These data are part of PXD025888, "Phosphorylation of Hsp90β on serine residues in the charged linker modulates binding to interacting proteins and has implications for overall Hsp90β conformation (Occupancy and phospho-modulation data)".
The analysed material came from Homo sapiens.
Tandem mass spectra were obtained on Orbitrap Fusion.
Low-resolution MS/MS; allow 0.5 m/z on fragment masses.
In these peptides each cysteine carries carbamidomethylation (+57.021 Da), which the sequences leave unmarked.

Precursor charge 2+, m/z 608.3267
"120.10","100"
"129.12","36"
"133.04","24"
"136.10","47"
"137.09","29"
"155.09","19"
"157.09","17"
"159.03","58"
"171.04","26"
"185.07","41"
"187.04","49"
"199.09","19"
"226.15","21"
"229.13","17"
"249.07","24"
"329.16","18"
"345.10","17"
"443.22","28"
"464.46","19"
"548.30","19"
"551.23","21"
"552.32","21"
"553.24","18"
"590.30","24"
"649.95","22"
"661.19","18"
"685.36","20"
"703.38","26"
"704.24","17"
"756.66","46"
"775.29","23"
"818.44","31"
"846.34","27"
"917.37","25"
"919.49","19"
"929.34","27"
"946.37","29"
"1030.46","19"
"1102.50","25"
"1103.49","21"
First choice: LGVQDLFNSSK(+8.01)
How sure: 99%
Other contenders: nothing close
Calculated monoisotopic mass: 1214.6387 Da; Share of listed intensity explained: 36%; Backbone bonds with an ion: 9 of 10; Protein match: Leukocyte elastase inhibitor (SERPINB1, P30740); Observed mass: 1214.639 Da
Fragment matches:
155.09  y1
329.16  y3
443.22  y4
590.30  y5
703.38  y6
818.44  y7
946.37  y8
1102.50  y10
171.04  b2
685.36  y6-H2O
929.34  y8-NH3
120.10  F immonium
1103.49  y10 iso1